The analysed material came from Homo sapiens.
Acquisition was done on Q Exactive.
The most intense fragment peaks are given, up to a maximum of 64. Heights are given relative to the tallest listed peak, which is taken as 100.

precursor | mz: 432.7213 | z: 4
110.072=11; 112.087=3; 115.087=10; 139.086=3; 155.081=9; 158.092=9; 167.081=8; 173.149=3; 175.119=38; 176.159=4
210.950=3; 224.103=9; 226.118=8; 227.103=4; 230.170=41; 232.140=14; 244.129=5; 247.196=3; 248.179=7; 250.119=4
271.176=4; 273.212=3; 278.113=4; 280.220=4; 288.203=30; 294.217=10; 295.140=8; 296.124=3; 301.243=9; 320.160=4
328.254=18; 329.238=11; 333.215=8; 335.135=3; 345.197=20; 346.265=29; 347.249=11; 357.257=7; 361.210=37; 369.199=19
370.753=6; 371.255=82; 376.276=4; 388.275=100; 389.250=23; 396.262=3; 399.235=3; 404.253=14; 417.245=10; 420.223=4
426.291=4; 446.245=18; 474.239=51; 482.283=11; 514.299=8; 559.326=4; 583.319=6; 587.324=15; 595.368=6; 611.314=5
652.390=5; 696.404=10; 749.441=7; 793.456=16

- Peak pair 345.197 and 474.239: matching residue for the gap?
  Subtraction gives 129.042, which matches the residue mass of glutamate (E) (129.043).

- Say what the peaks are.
  175.119 y1; 232.140 y2; 369.199 y3; 482.283 y4; 595.368 y5; 652.390 y6; 749.441 y7; 345.197 b1; 474.239 b2; 587.324 b3; 158.092 y1-NH3; 446.245 a2; 559.326 a3; 110.072 immonium H; 112.087 immonium R-NH3; 230.170 intact tag

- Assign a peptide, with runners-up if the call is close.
    [TMT6plex]-DELPQS[Phospho]PGLIHGR 99%

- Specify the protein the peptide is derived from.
  Synaptotagmin-like protein 2 (SYTL2, Q9HCH5), residues 339 to 351.

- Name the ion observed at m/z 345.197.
  At m/z 345.197: b1, corresponding to the first residue (D), charge 1+.

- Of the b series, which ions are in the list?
  b1, b2 and b3.